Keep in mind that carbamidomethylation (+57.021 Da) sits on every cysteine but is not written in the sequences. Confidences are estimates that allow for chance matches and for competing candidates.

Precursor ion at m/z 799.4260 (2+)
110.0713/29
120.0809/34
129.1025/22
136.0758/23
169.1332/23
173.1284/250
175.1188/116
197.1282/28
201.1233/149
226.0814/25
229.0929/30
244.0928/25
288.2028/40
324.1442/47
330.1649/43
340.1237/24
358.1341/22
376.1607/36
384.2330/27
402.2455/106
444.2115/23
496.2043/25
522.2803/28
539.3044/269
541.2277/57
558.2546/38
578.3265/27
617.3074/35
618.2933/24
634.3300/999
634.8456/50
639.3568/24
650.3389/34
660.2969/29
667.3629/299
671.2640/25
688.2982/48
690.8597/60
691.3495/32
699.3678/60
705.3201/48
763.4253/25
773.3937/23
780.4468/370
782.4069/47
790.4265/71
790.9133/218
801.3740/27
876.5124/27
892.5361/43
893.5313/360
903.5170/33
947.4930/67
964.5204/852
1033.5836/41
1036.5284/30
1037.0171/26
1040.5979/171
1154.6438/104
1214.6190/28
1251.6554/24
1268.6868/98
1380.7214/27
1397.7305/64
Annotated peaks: 175.1188 y1, 288.2028 y2, 402.2455 y3, 539.3044 y4, 667.3629 y5, 780.4468 y6, 893.5313 y7, 1040.5979 y8, 1154.6438 y9, 1268.6868 y10, 634.8456 y10++, 1397.7305 y11, 699.3678 y11++, 201.1233 b2, 330.1649 b3, 444.2115 b4, 558.2546 b5, 705.3201 b6, 384.2330 y3-H2O, 522.2803 y4-NH3, 650.3389 y5-NH3, 763.4253 y6-NH3, 876.5124 y7-NH3, 1251.6554 y10-NH3, 690.8597 y11-NH3++, 541.2277 b5-NH3, 688.2982 b6-NH3, 801.3740 b7-NH3, 173.1284 a2, 790.4265 precursor-H2O++, 790.9133 precursor-NH3++, 226.0814 EN-H2O internal, 229.0929 NN internal, 244.0928 EN internal, 340.1237 ENN-H2O internal, 358.1341 ENN internal, 376.1607 NNF internal, 110.0713 imm H, 120.0809 imm F
Possible identities:
#1 SLENNFLLQHNIR: 0.99
Modifications: none
Formula: C70H112N22O21
Explained intensity: 58%
Bonds covered: 11 of 12
Protein: Signal transducer and activator of transcription 1-alpha/beta (STAT1, P42224)
Measured neutral mass: 1596.837 Da

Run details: This one is from Homo sapiens. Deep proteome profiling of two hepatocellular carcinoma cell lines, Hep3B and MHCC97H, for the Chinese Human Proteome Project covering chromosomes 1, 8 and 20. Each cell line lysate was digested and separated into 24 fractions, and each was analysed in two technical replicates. Frag. method: HCD.